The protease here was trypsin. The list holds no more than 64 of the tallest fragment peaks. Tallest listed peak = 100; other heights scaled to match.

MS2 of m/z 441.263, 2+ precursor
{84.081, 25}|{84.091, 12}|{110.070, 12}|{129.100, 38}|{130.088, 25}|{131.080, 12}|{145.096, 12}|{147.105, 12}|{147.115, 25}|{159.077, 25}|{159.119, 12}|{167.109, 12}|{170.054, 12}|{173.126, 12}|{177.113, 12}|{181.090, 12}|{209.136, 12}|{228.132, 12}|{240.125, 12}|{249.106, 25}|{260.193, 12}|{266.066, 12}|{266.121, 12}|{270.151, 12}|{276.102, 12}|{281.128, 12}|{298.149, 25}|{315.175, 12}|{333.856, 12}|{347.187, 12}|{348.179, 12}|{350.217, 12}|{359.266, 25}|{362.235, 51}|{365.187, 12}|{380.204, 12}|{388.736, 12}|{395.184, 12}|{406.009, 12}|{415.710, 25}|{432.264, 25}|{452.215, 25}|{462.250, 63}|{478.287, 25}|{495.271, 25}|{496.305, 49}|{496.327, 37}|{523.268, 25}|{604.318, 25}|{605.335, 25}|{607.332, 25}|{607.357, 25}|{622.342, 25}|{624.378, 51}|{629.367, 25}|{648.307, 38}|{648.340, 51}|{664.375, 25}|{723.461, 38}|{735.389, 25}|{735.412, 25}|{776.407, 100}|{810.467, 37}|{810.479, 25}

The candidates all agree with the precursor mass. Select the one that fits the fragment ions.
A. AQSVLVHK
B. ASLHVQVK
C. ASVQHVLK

Which one? C, ASVQHVLK. Matches among the b and y ions: 4 for A, 6 for B and 12 for C.

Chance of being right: 99%
Labelled peaks:
ion	m/z
y6(2+)	362.235
y5	624.378
y1-H2O	129.100
y6	723.461
y4	496.327
immonium K-NH3	84.081
y1-NH3	130.088
y1	147.115
b2	159.077
y3	359.266
parent-H2O(2+)	432.264
internal-QHVL	478.287
a5	495.271
b5	523.268
b6-H2O	604.318
y5-NH3	607.357
b6	622.342
b7	735.412
y7	810.479
immonium H	110.070
a2	131.080
b3-H2O	240.125
y2	260.193
internal-HVL	350.217